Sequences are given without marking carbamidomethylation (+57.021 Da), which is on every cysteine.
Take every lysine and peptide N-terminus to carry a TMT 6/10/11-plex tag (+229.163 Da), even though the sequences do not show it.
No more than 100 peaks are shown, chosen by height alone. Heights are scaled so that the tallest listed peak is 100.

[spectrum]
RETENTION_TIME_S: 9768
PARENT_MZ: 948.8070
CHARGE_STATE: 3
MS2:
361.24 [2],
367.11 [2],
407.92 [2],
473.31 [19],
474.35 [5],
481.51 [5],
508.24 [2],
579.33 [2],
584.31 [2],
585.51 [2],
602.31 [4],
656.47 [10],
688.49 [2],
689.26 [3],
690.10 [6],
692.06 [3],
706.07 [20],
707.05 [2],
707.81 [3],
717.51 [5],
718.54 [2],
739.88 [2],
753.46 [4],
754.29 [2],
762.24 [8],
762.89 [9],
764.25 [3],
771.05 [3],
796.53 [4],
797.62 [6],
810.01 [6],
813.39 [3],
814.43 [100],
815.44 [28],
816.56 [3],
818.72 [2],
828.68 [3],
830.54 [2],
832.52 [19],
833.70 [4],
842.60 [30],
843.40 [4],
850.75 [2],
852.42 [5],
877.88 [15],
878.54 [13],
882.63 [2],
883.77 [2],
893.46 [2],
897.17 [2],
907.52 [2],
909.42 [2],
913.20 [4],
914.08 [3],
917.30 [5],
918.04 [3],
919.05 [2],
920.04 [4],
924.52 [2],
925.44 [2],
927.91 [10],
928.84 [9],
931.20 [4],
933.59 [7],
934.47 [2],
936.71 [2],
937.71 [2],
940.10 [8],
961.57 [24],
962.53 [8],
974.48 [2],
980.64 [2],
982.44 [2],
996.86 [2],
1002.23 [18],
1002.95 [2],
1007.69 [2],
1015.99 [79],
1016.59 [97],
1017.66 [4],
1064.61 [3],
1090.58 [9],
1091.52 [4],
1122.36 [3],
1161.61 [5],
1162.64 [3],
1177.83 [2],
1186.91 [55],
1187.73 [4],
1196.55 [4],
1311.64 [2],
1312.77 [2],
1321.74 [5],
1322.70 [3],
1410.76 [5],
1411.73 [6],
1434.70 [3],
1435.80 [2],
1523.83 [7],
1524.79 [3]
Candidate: HVLGTDQSEDVLCAEFPDEPK (0.99)
Mods: only the fixed ones
Chemical formula: C118[13C]8H196N28[15N]2O42S
Calculated mass: 2843.4053 Da
Matched intensity: 58%
Source protein: Prolyl endopeptidase (Prep, O70196)
Residues: 213-233
Species: Rattus norvegicus
Observed mass: 2843.399 Da
Explained peaks: 473.31 -> y2, 602.31 -> y3, 717.51 -> y4, 814.43 -> y5, 961.57 -> y6, 1090.58 -> y7, 1161.61 -> y8, 1321.74 -> y9, 1434.70 -> y10, 579.33 -> b3, 852.42 -> b6, 980.64 -> b7, 1196.55 -> b9, 1311.64 -> b10, 656.47 -> b10++, 1410.76 -> b11, 706.07 -> b11++, 1523.83 -> b12, 762.89 -> b12++, 842.60 -> b13++, 877.88 -> b14++, 1015.99 -> b16++, 1064.61 -> b17++, 1186.91 -> b19++, 796.53 -> y5-H2O, 474.35 -> y2 isotope, 718.54 -> y4 isotope, 815.44 -> y5 isotope, 1091.52 -> y7 isotope, 1162.64 -> y8 isotope, 1312.77 -> b10 isotope, 1322.70 -> y9 isotope, 1411.73 -> b11 isotope, 1435.80 -> y10 isotope, 1524.79 -> b12 isotope

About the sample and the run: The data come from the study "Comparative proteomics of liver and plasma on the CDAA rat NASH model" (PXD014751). Sampled organism(s): Rattus norvegicus. Experimental condition: strain: Han Wistar (RjHan:WI); time: 12 weeks on diet; diet: CDAA and CSAA animals mixed in one TMT plex. The protease here was trypsin. Instrument and fragmentation method: Orbitrap Fusion Lumos, CID. MS2 resolution: low (0.5 m/z tolerance).